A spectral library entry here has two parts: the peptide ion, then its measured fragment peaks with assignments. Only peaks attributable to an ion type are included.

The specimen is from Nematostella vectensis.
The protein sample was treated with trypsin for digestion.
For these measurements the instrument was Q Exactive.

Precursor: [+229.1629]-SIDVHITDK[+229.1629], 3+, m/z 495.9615
[
	110.0712,100% [H immonium]
	209.1389,2% [int(VH-CO)]
	223.1544,5% [int(HI-CO)]
	230.1693,13% [intact tag]
	237.1337,9% [int(VH)]
	251.1492,3% [int(HI)]
	317.2011,3% [b1]
	350.2176,2% [int(VHI)]
	376.2743,20% [y1]
	430.2851,3% [b2]
	545.3115,58% [b3]
	592.3480,35% [y3]
	616.3842,4% [a4]
	644.3790,39% [b4]
	687.4213,1% [y4-H2O]
	705.4313,17% [y4]
	753.4430,6% [a5]
	781.4373,13% [b5]
	842.4915,4% [y5]
]
Probability correct: 99%

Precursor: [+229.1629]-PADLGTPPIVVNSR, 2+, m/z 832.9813
[
	112.0869,8% [R-NH3 immonium]
	158.0920,8% [y1-NH3]
	175.1184,36% [y1]
	230.1696,100% [intact tag]
	262.1503,5% [y2]
	308.1959,10% [int(PPI)]
	359.1666,7% [y3-NH3]
	370.2642,7% [a2]
	398.2595,13% [b2]
	407.2642,8% [int(PPIV)]
	475.2596,5% [y4]
	513.2854,63% [b3]
	626.3681,9% [b4]
	683.3892,11% [b5]
	756.4431,8% [a6]
	766.4269,15% [b6-H2O]
	784.4368,29% [b6]
	863.4827,6% [b7-H2O]
	864.4948,7% [y8-NH3]
	881.5162,27% [y8]
	1039.5880,13% [y10]
	1091.6232,5% [b9]
	1152.6713,21% [y11]
]
Probability correct: 99%

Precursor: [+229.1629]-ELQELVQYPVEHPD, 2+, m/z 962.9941
[
	101.0710,12% [Q immonium]
	110.0711,100% [H immonium]
	136.0750,31% [Y immonium]
	230.1689,77% [intact tag]
	231.0966,42% [y2]
	326.1697,25% [int(PVE)]
	350.1442,10% [y3-H2O]
	359.2112,13% [b1]
	368.1552,16% [y3]
	463.2280,15% [int(PVEH)]
	497.1953,7% [y4]
	600.3526,14% [b3]
	693.3161,10% [y6]
	729.3933,35% [b4]
	842.4787,46% [b5]
	941.5510,36% [b6]
	1041.6038,8% [a7]
	1069.6030,48% [b7]
	1204.6650,8% [a8]
	1232.6656,32% [b8]
	1428.7830,7% [b10]
	1557.8191,9% [b11]
]
Probability correct: 99%

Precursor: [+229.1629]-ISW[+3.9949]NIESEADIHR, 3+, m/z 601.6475
[
	102.0550,24% [E immonium]
	110.0713,51% [H immonium]
	175.1184,77% [y1]
	189.0862,10% [int(ES-CO)]
	199.0704,7% [int(ES-H2O)]
	217.0812,15% [int(ES)]
	230.1694,37% [intact tag]
	243.1325,5% [int(IE)]
	251.1493,5% [int(IH)]
	295.1505,11% [y2-NH3]
	312.1768,19% [y2]
	315.2585,12% [a1]
	343.2530,38% [b1]
	361.6813,5% [y6-H2O++]
	403.1440,5% [int(SEAD)]
	425.2603,65% [y3]
	430.2852,34% [b2]
	540.2885,21% [y4]
	611.3235,41% [y5]
	620.3575,41% [b3]
	706.4061,15% [a4]
	716.3878,9% [b4-H2O]
	722.3544,5% [y6-H2O]
	734.4005,100% [b4]
	740.3655,20% [y6]
	809.3835,5% [y7-H2O]
	819.4881,6% [a5]
	827.3973,66% [y7]
	847.4813,12% [b5]
	938.4294,16% [y8-H2O]
	956.4393,52% [y8]
	976.5237,7% [b6]
	1069.5215,8% [y9]
]
Probability correct: 90%

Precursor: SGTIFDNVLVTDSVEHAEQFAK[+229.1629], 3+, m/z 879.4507
[
	110.0712,32% [H immonium]
	120.0804,34% [F immonium]
	145.0601,8% [b2]
	185.1639,14% [int(VL-CO)]
	186.1233,15% [int(NV-CO)]
	209.1024,12% [int(HA)]
	213.1588,17% [int(VL)]
	214.1176,14% [int(NV)]
	218.1125,17% [a3]
	228.0967,69% [b3-H2O]
	230.0760,30% [int(DN)]
	230.1691,29% [intact tag]
	233.1635,11% [int(IF-CO)]
	235.1067,7% [int(FD-CO)]
	246.1073,100% [b3]
	261.1586,7% [int(IF)]
	263.1011,14% [int(FD)]
	267.1075,11% [int(EH)]
	286.1020,8% [int(TDS-H2O)]
	304.1124,9% [int(TDS)]
	327.2010,14% [int(NVL)]
	329.1440,41% [int(DNV)]
	331.1960,15% [a4]
	338.1441,9% [int(EHA)]
	341.1804,42% [b4-H2O]
	359.1908,11% [b4]
	376.2740,54% [y1]
	377.1437,31% [int(FDN)]
	403.1793,7% [int(VTDS)]
	442.2269,17% [int(DNVL)]
	447.3109,47% [y2]
	476.2119,21% [int(FDNV)]
	594.3784,48% [y3]
	705.4100,9% [y4-NH3]
	718.3008,8% [b7-NH3]
	722.4362,38% [y4]
	833.4673,7% [y5-H2O]
	851.4778,58% [y5]
	922.5147,76% [y6]
	1059.5740,76% [y7]
	1170.6047,10% [y8-H2O]
	1188.6152,40% [y8]
	1287.6842,10% [y9]
	1374.7155,30% [y10]
	1489.7406,15% [y11]
	1572.7733,8% [y12-H2O]
	1590.7881,48% [y12]
	1689.8563,27% [y13]
	1785.9253,8% [y14-NH3]
	1802.9368,32% [y14]
	1902.0084,7% [y15]
]
Probability correct: 99%